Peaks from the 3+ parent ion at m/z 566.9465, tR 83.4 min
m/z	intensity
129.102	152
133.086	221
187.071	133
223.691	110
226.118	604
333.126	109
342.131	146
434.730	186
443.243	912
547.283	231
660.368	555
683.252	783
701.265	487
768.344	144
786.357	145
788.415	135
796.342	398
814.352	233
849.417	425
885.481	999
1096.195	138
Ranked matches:
1. HGTC[+57.0215]GTSIPQLSNQAK (highly likely)
Formula: C69H115N23O25S
Intensity explained: 82%
Protein match: Uncharacterized protein (NEZAVI_LOCUS14726, A0A9P0MYA5)
Protein positions: 121-136
Stretches of unproven order: H1-S7, P9-Q10, S12-K16
What each peak is: 547.283 (y5), 660.368 (y6), 885.481 (y8), 443.243 (y8^2), 701.265 (b7), 814.352 (b8), 129.102 (y1-H2O), 434.730 (y8-NH3^2), 683.252 (b7-H2O), 342.131 (b7-H2O^2), 796.342 (b8-H2O), 768.344 (b15-NH3^2), 786.357 (a8), 226.118 (internal PQ)

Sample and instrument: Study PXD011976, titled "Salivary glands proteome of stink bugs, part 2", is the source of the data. Sampled organism(s): Nezara viridula. Proteins were proteolysed with trypsin. The instrument was Q Exactive Plus.